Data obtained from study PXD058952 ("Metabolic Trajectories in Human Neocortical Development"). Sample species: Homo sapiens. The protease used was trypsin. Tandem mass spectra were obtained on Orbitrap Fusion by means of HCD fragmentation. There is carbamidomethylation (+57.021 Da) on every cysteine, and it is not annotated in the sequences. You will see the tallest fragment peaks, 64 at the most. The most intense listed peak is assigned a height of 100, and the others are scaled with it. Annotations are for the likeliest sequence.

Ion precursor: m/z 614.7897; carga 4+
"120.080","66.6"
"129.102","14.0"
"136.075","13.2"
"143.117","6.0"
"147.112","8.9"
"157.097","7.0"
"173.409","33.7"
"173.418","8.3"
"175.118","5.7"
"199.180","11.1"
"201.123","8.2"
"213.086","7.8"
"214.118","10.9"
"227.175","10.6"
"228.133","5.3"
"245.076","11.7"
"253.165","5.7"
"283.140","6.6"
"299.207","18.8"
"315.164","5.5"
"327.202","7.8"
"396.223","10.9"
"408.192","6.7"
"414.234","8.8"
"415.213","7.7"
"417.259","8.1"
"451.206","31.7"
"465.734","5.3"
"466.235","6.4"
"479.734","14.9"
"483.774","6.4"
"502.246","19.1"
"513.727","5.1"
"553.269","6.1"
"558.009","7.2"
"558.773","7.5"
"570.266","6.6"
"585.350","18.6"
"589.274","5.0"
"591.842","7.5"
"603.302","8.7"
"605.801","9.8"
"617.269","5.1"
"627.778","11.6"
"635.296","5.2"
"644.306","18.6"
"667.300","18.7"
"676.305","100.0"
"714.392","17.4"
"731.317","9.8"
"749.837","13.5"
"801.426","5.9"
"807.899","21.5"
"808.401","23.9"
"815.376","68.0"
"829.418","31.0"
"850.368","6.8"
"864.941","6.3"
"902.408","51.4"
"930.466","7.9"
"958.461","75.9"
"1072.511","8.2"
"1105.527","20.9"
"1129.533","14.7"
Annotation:
* 147.11 = y1 +K
* 502.25 = y4 +HM(ox)A
* 617.27 = y5 +N(deam)
* 731.32 = y6 +N
* 513.73 = y9^2 +SAH
* 570.27 = y10^2 +L
* 627.78 = y11^2 +D
* 676.31 = y12^2 +P
* 451.21 = y12^3
* 749.84 = y13^2 +F
* 417.26 = b3 +LRF
* 585.35 = b5 +PA
* 714.39 = b6 +E
* 829.42 = b7 +D
* 415.21 = b7^2
* 958.46 = b8 +E
* 479.73 = b8^2
* 1105.53 = b9 +F
* 553.27 = b9^2
* 129.10 = y1-H2O
* 201.12 = y2-NH3
* 644.31 = y12-CH4SO^2
* 667.30 = y12-H2O^2
* 253.17 = b2-NH3
* 801.43 = a7
* 930.47 = a8
* 213.09 = int PD
* 245.08 = int ED
* 120.08 = imm. F
Top candidate: LRFPAEDEFPDLSAHNN(deam)HM(ox)AK
P(correct): 90%
Close rivals: LRFPAEDEFPDLSAHN(deam)NHM(ox)AK, 5%
The doubt is over which residue is modified.
Calculated monoisotopic mass: 2455.1227 Da; Mass error: +2.9 ppm; Protein match: Creatine kinase B-type (CKB, P12277); Organism: Homo sapiens; Measured neutral mass: 2455.130 Da; Stretches of unproven order: L1-F3, P4-A5, S13-H15, H18-A20